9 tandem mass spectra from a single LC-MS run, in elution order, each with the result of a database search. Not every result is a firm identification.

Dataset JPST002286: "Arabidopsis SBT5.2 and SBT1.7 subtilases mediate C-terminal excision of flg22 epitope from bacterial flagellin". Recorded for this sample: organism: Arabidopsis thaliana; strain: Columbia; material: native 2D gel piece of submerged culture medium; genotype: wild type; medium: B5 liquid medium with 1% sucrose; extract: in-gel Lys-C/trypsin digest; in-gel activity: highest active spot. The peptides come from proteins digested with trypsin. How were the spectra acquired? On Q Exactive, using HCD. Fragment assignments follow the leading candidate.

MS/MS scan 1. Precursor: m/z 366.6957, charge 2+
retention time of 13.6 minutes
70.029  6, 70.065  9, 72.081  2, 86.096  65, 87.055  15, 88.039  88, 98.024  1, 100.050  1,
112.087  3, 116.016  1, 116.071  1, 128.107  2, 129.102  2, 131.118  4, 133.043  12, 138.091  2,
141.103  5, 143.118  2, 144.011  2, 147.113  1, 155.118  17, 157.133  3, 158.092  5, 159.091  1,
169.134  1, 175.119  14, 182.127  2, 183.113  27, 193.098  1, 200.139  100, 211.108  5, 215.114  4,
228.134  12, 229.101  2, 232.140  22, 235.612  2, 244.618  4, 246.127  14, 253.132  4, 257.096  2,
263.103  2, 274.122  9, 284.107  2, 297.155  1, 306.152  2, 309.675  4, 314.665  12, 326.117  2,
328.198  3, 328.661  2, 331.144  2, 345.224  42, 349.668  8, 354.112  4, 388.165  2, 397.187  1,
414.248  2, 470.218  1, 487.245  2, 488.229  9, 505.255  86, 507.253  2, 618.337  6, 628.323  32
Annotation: -
Candidates: no confident match

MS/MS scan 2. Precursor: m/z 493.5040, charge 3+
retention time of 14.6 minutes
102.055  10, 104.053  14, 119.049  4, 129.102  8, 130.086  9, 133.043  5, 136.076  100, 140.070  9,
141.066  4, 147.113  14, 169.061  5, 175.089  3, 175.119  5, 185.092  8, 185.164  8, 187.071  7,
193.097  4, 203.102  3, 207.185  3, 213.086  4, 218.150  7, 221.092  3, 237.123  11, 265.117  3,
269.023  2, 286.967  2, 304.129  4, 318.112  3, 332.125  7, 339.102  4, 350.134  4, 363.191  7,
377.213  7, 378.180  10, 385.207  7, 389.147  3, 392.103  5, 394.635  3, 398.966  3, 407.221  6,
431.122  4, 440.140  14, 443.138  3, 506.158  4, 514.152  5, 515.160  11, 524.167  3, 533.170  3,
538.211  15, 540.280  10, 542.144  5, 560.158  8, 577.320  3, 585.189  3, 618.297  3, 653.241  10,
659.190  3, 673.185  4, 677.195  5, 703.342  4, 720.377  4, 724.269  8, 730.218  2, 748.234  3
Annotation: -
Candidates: unknown

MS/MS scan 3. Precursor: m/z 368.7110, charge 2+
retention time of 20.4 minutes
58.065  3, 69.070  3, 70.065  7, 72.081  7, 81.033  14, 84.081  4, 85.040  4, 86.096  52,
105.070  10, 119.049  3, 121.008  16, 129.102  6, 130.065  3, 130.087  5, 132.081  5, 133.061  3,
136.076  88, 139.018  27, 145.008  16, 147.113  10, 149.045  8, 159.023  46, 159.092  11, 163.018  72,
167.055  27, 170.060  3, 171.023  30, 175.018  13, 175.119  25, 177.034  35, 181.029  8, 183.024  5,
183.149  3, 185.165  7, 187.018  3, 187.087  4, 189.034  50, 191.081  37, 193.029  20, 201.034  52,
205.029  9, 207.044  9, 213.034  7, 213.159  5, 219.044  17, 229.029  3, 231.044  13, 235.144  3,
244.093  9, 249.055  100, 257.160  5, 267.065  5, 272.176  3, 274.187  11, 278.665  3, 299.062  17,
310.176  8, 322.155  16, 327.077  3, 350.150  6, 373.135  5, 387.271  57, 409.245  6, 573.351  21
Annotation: -
Candidates: unknown

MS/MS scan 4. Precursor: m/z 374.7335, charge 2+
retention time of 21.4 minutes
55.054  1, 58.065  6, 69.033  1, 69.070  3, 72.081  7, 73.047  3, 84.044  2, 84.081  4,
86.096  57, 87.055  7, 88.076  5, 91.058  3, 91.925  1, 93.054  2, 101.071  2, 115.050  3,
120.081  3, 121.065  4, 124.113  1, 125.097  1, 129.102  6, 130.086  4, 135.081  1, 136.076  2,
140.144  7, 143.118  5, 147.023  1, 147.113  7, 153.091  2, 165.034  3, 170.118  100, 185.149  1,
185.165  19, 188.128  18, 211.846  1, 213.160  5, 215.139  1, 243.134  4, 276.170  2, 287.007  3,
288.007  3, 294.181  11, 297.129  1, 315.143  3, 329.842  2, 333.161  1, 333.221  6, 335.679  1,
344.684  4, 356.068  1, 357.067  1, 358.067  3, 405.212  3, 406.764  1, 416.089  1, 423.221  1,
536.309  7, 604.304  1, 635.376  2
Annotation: -
Candidates: no peptide assigned

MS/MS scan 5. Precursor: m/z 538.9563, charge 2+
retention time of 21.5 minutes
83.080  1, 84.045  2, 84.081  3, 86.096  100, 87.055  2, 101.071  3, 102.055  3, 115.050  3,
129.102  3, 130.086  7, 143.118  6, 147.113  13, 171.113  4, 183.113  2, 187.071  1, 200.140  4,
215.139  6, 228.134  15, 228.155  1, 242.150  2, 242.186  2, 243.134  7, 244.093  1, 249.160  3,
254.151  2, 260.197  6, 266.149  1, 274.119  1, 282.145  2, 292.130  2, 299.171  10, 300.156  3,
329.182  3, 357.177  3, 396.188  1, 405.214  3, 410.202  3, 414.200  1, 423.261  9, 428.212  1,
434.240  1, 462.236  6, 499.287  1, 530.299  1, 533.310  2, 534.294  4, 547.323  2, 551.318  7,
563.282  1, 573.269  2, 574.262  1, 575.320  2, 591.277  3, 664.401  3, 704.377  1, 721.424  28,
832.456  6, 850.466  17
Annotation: -
Candidates: none found
Seems to contain ions of: GGLEGIQYIK (2+, m/z 539.30): b2 115.05, y1 147.11, b3 228.13, y2 260.20, b4 357.18, b5 414.20, y3 423.26, y4 551.32, y5 664.40, y6 721.42, y7 850.47

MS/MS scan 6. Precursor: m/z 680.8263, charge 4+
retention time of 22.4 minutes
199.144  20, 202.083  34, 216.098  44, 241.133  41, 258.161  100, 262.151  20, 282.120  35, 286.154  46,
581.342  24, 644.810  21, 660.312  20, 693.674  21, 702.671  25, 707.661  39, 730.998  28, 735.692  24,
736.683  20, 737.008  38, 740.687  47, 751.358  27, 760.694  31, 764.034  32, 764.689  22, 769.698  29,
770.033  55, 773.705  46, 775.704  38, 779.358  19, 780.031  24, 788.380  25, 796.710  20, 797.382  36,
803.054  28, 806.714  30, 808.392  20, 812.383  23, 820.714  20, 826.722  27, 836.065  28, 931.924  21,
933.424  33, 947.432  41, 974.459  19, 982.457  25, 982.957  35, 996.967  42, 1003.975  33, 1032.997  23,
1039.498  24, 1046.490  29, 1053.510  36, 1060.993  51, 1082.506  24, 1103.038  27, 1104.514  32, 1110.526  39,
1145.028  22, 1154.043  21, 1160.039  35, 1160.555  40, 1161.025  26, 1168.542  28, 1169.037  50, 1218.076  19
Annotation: -
Candidates: unidentified

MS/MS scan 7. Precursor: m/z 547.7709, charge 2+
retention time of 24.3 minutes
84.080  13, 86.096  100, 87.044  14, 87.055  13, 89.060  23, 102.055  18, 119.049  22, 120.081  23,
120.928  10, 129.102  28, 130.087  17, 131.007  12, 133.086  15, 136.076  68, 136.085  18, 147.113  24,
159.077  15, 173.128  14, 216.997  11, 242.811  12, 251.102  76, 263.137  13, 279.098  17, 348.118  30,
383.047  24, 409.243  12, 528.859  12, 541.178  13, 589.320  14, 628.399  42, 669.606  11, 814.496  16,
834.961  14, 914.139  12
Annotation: -
Candidates: unassigned

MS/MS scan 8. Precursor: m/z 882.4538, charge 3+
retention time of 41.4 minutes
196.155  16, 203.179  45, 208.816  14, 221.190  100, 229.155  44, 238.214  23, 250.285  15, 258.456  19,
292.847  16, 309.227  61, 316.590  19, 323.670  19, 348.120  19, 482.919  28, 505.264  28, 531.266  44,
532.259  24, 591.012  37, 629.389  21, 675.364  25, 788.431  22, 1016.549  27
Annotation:
  505.26 y5
  675.36 y7
  1016.55 y10
Candidates: {"FTPISSFPSAFNYGIDIIGISVGDK": "60%"}

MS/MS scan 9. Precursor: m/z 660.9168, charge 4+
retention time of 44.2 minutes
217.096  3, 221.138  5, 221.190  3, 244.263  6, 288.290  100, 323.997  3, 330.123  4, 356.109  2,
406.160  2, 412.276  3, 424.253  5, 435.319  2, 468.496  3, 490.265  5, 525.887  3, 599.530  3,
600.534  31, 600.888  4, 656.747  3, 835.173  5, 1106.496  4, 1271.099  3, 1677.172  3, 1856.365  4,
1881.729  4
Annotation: -
Candidates: not identified